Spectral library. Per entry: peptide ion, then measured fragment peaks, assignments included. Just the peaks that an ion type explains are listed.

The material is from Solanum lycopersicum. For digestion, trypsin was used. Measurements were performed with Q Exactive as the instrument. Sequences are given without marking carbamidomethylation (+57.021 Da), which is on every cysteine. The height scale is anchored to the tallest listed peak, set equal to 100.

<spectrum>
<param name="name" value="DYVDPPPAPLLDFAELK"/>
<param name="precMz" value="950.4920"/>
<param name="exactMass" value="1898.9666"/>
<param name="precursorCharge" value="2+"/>
<mz>120.081 129.102 136.076 141.102 147.113 169.097 195.113 215.141 243.135 251.103 260.198 266.150 279.097 363.203 378.166 493.193 523.301 607.344 655.872 704.399 835.458 1045.597 1116.632 1213.685 1292.729 1310.743 1407.792</mz>
<I>9 8 24 4 7 4 16 5 4 59 14 4 45 7 5 5 7 14 100 79 5 42 14 56 7 54 45</I>
<annotation>"immonium F" "y1-H2O" "immonium Y" "internal PA-CO" "y1" "internal PA" "internal PP" "internal EL-CO" "internal EL" "a2" "y2" "internal PPA" "b2" "internal PPPA" "b3" "b4" "y9++" "y5" "y12++" "y13++" "y7" "y9" "y10" "y11" "y12-H2O" "y12" "y13"</annotation>
</spectrum>
Assignment confidence: very strong